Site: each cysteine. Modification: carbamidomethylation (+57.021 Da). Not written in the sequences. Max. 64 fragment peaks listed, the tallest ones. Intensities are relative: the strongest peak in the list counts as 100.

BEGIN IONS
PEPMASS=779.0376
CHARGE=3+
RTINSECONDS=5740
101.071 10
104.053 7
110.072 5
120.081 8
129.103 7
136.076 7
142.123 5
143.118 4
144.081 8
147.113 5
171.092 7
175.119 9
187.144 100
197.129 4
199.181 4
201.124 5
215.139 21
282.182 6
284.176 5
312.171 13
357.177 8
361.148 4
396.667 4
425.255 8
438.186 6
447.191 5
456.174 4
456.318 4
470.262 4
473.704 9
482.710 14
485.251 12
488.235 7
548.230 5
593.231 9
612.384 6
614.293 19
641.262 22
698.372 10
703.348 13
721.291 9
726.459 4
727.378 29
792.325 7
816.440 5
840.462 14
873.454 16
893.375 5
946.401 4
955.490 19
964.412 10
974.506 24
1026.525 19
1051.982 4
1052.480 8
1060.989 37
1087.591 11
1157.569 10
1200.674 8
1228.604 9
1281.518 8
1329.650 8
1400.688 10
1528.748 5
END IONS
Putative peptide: TIPNDEHQATAMADIIEYFR (99%)
Molecular formula: C102H155N27O34S; Calculated mass: 2334.0950 Da; Protein match: Extracellular calcium-sensing receptor (CASR, P41180); Protein positions: 186-205; Species: Homo sapiens
Ions assigned: 101.071 Imm-Q, 104.053 Imm-M, 110.072 Imm-H, 120.081 Imm-F, 136.076 Imm-Y, 175.119 y1, 187.144 a2, 197.129 b2-H2O, 215.139 b2, 456.174 internal PNDE, 485.251 y3, 593.231 internal PNDEH, 614.293 y4, 721.291 internal PNDEHQ, 727.378 y5, 840.462 y6, 955.490 y7, 1026.525 y8, 1051.982 y18-H2O 2+, 1052.480 y18-NH3 2+, 1060.989 y18 2+, 1157.569 y9, 1228.604 y10, 1329.650 y11, 1400.688 y12, 1528.748 y13

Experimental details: This sample is of Homo sapiens origin. Conditions of this sample: material: kidney tissue; method: LC-MS/MS, Q Exactive HF. The peptides come from proteins digested with trypsin. Fragmentation = HCD.